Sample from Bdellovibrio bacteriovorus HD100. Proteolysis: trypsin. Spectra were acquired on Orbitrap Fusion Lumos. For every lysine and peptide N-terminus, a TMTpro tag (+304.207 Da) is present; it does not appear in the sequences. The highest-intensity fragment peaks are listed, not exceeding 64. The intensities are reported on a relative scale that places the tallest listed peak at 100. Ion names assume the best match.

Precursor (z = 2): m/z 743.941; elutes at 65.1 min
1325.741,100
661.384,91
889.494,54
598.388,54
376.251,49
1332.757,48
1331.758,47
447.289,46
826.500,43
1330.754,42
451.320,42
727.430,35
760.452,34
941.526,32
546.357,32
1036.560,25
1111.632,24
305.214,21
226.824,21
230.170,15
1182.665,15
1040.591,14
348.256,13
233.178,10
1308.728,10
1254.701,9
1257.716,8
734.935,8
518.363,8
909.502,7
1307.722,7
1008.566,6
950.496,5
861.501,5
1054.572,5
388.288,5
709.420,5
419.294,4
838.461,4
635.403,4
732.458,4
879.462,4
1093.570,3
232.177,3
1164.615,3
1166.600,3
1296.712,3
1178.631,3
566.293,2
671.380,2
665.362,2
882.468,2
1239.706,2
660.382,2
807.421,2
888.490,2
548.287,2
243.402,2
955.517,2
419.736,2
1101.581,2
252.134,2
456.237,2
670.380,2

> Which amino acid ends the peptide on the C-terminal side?
Lysine [K].

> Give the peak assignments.
451.320 y1 +K, 598.388 y2 +F, 727.430 y3 +E, 826.500 y4 +V, 941.526 y5 +D, 1040.591 y6 +V, 1111.632 y7 +A, 376.251 b1 +A, 447.289 b2 +A, 546.357 b3 +V, 661.384 b4 +D, 760.452 b5 +V, 889.494 b6 +E, 1036.560 b7 +F, 709.420 y3-H2O, 348.256 a1, 419.294 a2, 518.363 a3, 732.458 a5, 861.501 a6, 1008.566 a7, 734.935 p-H2O++, 305.214 cleaved tag

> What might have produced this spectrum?
AAVDVEFK (0.99)

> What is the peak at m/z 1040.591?
The peak at m/z 1040.591 is assigned to y6, which represents the last 6 residues (VDVEFK), charge 1+.

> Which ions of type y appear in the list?
y1, y2, y3, y4, y5, y6 and y7.

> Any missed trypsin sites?
There are none.

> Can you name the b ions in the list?
b1, b2, b3, b4, b5, b6 and b7.